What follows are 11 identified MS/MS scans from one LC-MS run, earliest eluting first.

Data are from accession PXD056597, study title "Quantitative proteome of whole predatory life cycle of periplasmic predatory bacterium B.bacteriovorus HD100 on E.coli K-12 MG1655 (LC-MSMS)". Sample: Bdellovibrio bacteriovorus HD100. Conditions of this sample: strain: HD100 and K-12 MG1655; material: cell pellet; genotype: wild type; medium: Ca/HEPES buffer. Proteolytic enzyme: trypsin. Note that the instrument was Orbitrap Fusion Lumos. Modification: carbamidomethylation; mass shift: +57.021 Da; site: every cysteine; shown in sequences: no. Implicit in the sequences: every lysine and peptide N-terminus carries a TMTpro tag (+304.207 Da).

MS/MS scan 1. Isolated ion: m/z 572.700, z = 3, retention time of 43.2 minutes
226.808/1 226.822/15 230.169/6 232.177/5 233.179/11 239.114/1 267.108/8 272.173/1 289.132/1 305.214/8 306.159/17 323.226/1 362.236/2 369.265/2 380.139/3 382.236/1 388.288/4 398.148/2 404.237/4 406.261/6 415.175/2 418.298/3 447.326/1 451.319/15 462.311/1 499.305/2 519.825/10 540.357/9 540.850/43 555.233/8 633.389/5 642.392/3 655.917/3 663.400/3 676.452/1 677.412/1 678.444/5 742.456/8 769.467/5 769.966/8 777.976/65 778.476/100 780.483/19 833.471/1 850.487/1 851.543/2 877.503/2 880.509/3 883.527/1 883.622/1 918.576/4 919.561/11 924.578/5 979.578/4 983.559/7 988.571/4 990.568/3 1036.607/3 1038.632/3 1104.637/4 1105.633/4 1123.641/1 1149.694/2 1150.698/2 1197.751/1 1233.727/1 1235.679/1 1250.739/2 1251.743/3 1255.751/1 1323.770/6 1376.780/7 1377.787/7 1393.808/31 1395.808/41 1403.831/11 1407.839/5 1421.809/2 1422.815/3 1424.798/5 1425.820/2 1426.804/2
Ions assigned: 305.214 [tag ion]; 369.265 [b1(2+)]; 451.319 [y1]; 462.311 [b3(2+)]; 519.825 [b4(2+)]; 633.389 [b6(2+)]; 678.444 [y3]; 880.509 [y5]; 979.578 [y6]; 1038.632 [b4]
ID: KVSDLNK [probable, 90%]
Source protein: Chemotaxis protein (AZI86_05095, A0A150WQ43)
Protein positions: 534-540

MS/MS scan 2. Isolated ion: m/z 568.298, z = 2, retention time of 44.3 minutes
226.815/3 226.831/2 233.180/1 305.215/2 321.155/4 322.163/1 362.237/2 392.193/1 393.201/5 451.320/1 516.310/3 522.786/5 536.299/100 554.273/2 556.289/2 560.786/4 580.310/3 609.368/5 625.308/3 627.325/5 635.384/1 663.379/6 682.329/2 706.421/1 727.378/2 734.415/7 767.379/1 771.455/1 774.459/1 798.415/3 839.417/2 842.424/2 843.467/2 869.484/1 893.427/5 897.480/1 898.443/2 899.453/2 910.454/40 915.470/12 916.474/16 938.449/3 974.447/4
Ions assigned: 305.215 [tag ion]; 321.155 [y2-NH3]; 362.237 [b1]; 392.193 [y3-NH3]; 516.310 [b3-CH4SO]; 536.299 [parent-CH4SO(2+)]; 556.289 [y4]; 580.310 [b3]; 627.325 [y5]; 663.379 [b4-CH4SO]; 727.378 [b4]; 734.415 [b5-CH4SO]; 798.415 [b5]; 897.480 [b6-CH4SO]
ID: GM[Oxidation]AFAYR [probable, 90%]
Source protein: Large ribosomal subunit protein bL20 (rplT, Q6MMK3)
Protein positions: 42-48

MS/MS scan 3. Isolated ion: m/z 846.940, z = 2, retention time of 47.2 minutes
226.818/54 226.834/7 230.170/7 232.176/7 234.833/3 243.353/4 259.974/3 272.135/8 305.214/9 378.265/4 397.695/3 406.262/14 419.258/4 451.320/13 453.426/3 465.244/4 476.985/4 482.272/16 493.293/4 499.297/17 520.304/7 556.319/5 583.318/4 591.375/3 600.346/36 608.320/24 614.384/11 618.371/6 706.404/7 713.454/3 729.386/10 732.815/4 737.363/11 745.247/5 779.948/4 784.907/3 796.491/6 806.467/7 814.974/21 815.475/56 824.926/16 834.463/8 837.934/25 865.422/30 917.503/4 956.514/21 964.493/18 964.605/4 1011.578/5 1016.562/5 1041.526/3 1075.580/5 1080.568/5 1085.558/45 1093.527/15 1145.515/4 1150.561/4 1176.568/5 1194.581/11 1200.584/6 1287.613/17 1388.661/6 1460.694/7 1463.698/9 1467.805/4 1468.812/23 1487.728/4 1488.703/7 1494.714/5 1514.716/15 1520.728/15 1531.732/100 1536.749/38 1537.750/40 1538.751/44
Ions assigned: 272.135 [y2-NH3]; 305.214 [tag ion]; 378.265 [a1]; 406.262 [b1]; 482.272 [y4-NH3]; 493.293 [b2]; 499.297 [y4]; 583.318 [y5-NH3]; 600.346 [y5]; 608.320 [b3]; 729.386 [y6]; 737.363 [b4]; 837.934 [parent-H2O(2+)]; 865.422 [b6]; 956.514 [y9]; 964.493 [b7]; 1085.558 [y10]; 1093.527 [b8]; 1176.568 [b9-H2O]; 1194.581 [b9]; 1200.584 [y11]; 1287.613 [y12]
ID: TSDEGAVETPLNR [secure, 99%]
Source protein: ABC transporter substrate-binding protein (Bd1982, Q6MLM5)
Protein positions: 191-203

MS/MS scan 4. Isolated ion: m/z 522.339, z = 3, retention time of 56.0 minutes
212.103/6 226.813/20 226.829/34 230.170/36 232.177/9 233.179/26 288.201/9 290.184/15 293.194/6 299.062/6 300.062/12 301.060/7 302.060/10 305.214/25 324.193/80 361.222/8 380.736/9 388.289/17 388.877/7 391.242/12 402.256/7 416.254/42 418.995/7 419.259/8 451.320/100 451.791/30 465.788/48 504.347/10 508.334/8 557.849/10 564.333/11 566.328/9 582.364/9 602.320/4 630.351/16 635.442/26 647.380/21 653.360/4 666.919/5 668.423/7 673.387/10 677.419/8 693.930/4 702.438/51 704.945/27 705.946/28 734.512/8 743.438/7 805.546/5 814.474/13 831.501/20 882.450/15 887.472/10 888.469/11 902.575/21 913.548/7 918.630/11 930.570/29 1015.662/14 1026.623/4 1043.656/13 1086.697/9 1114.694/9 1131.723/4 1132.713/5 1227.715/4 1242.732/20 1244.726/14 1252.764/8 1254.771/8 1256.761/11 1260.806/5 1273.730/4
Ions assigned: 305.214 [tag ion]; 324.193 [b3(2+)]; 380.736 [b4(2+)]; 416.254 [b5(2+)]; 451.320 [y1]; 465.788 [b6(2+)]; 504.347 [y2-H2O]; 557.849 [b8(2+)]; 630.351 [b3-NH3]; 635.442 [y3]; 647.380 [b3]; 734.512 [y4]; 743.438 [b4-NH3]; 805.546 [y5]; 814.474 [b5-NH3]; 831.501 [b5]; 902.575 [a6]; 913.548 [b6-NH3]; 918.630 [y6]; 930.570 [b6]; 1015.662 [a7]; 1026.623 [b7-NH3]; 1043.656 [b7]; 1086.697 [a8]; 1114.694 [b8]
ID: RADIAVIAK [secure, 99%]
Source protein: Solute-binding protein family 3/N-terminal domain-containing protein (Bd0257, Q6MR42)
Protein positions: 171-179

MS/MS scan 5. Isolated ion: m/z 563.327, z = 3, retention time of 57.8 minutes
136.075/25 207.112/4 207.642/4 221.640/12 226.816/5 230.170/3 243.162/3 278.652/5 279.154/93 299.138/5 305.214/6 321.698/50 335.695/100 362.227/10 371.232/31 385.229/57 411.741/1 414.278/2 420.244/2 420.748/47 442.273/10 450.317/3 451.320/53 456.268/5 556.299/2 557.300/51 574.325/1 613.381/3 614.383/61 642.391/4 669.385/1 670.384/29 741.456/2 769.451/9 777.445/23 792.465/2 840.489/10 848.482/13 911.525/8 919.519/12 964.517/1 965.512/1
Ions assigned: 136.075 [imm. Y]; 221.640 [b1(2+)]; 279.154 [b2(2+)]; 305.214 [tag ion]; 335.695 [b3(2+)]; 385.229 [b4(2+)]; 411.741 [b5-H2O(2+)]; 414.278 [a1]; 420.748 [b5(2+)]; 442.273 [b1]; 451.320 [y1]; 456.268 [b6(2+)]; 557.300 [b2]; 614.383 [y2]; 642.391 [a3]; 670.384 [b3]; 741.456 [a4]; 769.451 [b4]; 777.445 [y3]; 840.489 [b5]; 848.482 [y4]; 911.525 [b6]; 919.519 [y5]
ID: HDLVAAYYK [secure, 99%]
Source protein: Proline iminopeptidase (pip, Q6MHR0)
Protein positions: 172-180

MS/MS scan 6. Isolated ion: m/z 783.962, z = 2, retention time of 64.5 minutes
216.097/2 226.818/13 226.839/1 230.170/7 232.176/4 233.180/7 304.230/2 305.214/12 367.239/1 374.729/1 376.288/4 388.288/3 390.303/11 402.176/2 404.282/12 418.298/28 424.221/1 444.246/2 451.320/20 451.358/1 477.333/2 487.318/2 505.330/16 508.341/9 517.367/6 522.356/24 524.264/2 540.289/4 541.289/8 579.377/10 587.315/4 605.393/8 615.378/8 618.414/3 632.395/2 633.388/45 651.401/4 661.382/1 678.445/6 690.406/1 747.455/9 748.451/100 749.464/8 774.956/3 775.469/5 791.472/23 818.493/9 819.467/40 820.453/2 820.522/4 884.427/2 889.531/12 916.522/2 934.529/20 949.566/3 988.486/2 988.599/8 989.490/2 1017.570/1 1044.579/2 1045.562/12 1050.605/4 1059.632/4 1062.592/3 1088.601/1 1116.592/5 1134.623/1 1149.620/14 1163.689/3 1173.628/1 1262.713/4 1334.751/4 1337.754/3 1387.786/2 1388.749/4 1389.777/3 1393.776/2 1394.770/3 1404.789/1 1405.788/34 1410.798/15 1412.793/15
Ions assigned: 216.097 [SQ internal]; 305.214 [tag ion]; 374.729 [y4(2+)]; 390.303 [a1]; 402.176 [SQW internal]; 418.298 [b1]; 451.320 [y1]; 477.333 [a2]; 487.318 [b2-H2O]; 505.330 [b2]; 522.356 [y2]; 605.393 [a3]; 615.378 [b3-H2O]; 633.388 [b3]; 651.401 [y3]; 748.451 [y4]; 774.956 [parent-H2O(2+)]; 791.472 [a4]; 819.467 [b4]; 916.522 [b5]; 934.529 [y5]; 1017.570 [a6]; 1044.579 [y6-H2O]; 1045.562 [b6]; 1062.592 [y6]; 1088.601 [a7]; 1116.592 [b7]; 1149.620 [y7]
ID: LSQWPEAK [secure, 99%]
Source protein: Soluble lytic murein transglycosylase (Bd1285, Q6MNH0)
Protein positions: 405-412
Probable co-eluting peptide: VLTEAAVAGK (2+, m/z 783.99): 508.341 [y2]; 517.367 [b2]; 579.377 [y3]; 618.414 [b3]; 678.445 [y4]; 747.455 [b4]; 818.493 [b5]; 820.522 [y6]; 889.531 [b6]; 949.566 [y7]; 988.599 [b7]; 1050.605 [y8]; 1059.632 [b8]; 1163.689 [y9]

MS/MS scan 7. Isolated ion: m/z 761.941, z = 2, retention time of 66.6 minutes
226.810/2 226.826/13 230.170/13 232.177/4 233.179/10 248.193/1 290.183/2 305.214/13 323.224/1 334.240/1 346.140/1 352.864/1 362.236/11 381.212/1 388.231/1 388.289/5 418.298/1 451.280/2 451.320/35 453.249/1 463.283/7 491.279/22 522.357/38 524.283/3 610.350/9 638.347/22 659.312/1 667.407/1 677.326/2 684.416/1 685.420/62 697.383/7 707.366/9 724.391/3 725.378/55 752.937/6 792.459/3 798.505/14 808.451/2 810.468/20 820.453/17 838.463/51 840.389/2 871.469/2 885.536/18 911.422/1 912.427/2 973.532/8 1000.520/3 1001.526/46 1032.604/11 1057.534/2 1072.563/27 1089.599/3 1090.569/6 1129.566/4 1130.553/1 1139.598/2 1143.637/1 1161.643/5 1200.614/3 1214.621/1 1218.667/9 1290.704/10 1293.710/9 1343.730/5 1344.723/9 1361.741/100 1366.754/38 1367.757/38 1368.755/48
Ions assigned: 305.214 [tag ion]; 334.240 [a1]; 362.236 [b1]; 451.320 [y1]; 463.283 [a2]; 491.279 [b2]; 522.357 [y2]; 610.350 [a3]; 638.347 [b3]; 667.407 [y3-H2O]; 685.420 [y3]; 697.383 [a4]; 707.366 [b4-H2O]; 725.378 [b4]; 752.937 [parent-H2O(2+)]; 798.505 [y4]; 810.468 [a5]; 820.453 [b5-H2O]; 838.463 [b5]; 885.536 [y5]; 973.532 [a6]; 1001.526 [b6]; 1032.604 [y6]; 1072.563 [b7]; 1143.637 [y7-H2O]; 1161.643 [y7]
ID: GEFSIYAK [secure, 99%]
Source protein: Lysine--tRNA ligase (lysS, Q6MKP9)
Protein positions: 136-143

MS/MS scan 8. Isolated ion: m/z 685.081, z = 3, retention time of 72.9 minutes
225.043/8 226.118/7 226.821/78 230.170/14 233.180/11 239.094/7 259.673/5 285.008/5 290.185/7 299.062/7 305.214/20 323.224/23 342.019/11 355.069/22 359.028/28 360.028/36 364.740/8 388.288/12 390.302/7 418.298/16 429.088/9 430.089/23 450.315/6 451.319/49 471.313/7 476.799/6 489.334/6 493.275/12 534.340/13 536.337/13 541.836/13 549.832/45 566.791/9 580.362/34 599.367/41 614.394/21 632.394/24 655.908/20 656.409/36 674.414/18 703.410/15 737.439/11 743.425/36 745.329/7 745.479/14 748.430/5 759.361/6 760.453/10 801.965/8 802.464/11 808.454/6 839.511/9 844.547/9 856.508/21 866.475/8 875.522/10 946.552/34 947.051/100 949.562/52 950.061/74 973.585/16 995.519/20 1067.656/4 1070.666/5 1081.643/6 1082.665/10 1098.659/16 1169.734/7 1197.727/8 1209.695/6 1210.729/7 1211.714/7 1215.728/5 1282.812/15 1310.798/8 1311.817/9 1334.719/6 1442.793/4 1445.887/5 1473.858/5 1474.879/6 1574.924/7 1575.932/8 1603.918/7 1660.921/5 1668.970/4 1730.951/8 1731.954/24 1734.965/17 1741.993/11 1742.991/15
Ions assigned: 259.673 [b2(2+)]; 305.214 [tag ion]; 364.740 [b4(2+)]; 451.319 [y1]; 476.799 [b6-NH3(2+)]; 549.832 [b7(2+)]; 580.362 [y2]; 599.367 [b8(2+)]; 614.394 [b3-NH3]; 655.908 [b9(2+)]; 737.439 [b10(2+)]; 743.425 [y3]; 801.965 [b11(2+)]; 802.464 [b11(2+)+i]; 839.511 [b5-NH3]; 856.508 [y4]; 1070.666 [a7]; 1098.659 [b7]; 1169.734 [a8]; 1197.727 [b8]; 1282.812 [a9]; 1310.798 [b9]
ID: GRLPQLEVIYEK [secure, 99%]
Source protein: Flagellar motor switch protein FliM (fliM, Q6MI46)
Protein positions: 57-68

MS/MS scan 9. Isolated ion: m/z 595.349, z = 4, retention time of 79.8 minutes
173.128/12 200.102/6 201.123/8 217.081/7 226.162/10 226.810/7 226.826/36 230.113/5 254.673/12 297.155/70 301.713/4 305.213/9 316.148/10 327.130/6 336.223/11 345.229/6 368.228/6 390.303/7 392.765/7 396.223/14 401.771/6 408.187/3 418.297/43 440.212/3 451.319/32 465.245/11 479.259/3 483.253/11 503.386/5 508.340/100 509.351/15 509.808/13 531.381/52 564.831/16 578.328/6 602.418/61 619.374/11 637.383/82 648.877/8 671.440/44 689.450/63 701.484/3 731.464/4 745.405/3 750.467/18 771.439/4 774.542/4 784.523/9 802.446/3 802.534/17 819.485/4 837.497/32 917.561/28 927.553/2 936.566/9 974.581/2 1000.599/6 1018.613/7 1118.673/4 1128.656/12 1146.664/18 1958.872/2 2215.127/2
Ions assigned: 173.128 [SL-CO internal]; 200.102 [AQ internal]; 201.123 [SL internal]; 217.081 [DT internal]; 226.162 [y1(2+)]; 230.113 [TQ internal]; 254.673 [y2(2+)]; 297.155 [QPA internal]; 305.213 [tag ion]; 316.148 [SLD internal]; 390.303 [a1]; 396.223 [PAQV internal]; 418.297 [b1]; 451.319 [y1]; 483.253 [PAQVS internal]; 503.386 [a2]; 508.340 [y2]; 531.381 [b2]; 602.418 [b3]; 619.374 [y3-H2O]; 637.383 [y3]; 671.440 [b4-H2O]; 689.450 [b4]; 750.467 [y4]; 774.542 [a5]; 784.523 [b5-H2O]; 802.534 [b5]; 819.485 [y5-H2O]; 837.497 [y5]; 917.561 [b6]; 936.566 [y6]; 1000.599 [b7-H2O]; 1018.613 [b7]; 1118.673 [a8]; 1128.656 [b8-H2O]; 1146.664 [b8]
ID: LIASLDTQPAQVSIEGK [secure, 99%]
Source protein: Fimbrial assembly protein (pilQ, Q6MPI6)
Protein positions: 461-477

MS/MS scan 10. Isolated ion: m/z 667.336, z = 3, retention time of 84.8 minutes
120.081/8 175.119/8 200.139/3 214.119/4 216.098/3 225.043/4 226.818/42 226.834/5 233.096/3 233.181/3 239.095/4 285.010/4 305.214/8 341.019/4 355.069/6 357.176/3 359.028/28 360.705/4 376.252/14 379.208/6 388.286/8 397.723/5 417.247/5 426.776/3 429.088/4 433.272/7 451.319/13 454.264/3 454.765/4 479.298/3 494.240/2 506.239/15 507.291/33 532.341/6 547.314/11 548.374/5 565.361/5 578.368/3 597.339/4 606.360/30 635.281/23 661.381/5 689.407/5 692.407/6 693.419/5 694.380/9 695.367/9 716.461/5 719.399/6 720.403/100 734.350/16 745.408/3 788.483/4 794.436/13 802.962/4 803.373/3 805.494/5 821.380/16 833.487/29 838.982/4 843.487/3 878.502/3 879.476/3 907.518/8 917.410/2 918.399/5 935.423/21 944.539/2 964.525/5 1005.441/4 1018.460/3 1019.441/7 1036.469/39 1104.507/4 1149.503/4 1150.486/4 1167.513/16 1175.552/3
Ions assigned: 175.119 [y1]; 214.119 [VN internal]; 216.098 [TN internal]; 233.096 [MT internal]; 305.214 [tag ion]; 376.252 [b1]; 479.298 [a2]; 506.239 [y4]; 507.291 [b2]; 578.368 [a3]; 606.360 [b3]; 635.281 [y5]; 692.407 [a4]; 720.403 [b4]; 734.350 [y6]; 803.373 [y7-H2O]; 805.494 [a5]; 821.380 [y7]; 833.487 [b5]; 917.410 [y8-H2O]; 918.399 [y8-NH3]; 935.423 [y8]; 964.525 [b6]; 1018.460 [y9-H2O]; 1019.441 [y9-NH3]; 1036.469 [y9]; 1149.503 [y10-H2O]; 1150.486 [y10-NH3]; 1167.513 [y10]
ID: AMVNIMTNSVEAMER [secure, 99%]
Source protein: histidine kinase (Bd3126, Q6MIM8)
Protein positions: 444-458

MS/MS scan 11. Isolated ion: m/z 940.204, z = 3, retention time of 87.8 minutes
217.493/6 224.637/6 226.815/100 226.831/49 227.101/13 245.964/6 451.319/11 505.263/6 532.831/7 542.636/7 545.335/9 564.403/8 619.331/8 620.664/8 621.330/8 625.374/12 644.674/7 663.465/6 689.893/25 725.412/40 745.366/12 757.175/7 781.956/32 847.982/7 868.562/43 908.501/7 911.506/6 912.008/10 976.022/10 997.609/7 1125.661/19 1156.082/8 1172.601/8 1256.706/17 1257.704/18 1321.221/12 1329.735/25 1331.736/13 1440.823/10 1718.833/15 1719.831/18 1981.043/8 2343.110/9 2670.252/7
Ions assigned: 532.831 [b4(2+)]; 545.335 [y5]; 625.374 [b6(2+)]; 689.893 [b7(2+)]; 725.412 [b8(2+)]; 781.956 [b9(2+)]; 868.562 [y8]; 911.506 [b11(2+)]; 912.008 [b11(2+)+i]; 976.022 [b12(2+)]; 997.609 [y9]; 1125.661 [y10]; 1256.706 [y11]; 1257.704 [y11+i]; 1440.823 [y13]; 1981.043 [y18]
ID: TKPENAEALMQEPLIAVLSR [secure, 99%]
Source protein: Shikimate synthase (aroK, Q6MHP6)
Protein positions: 235-254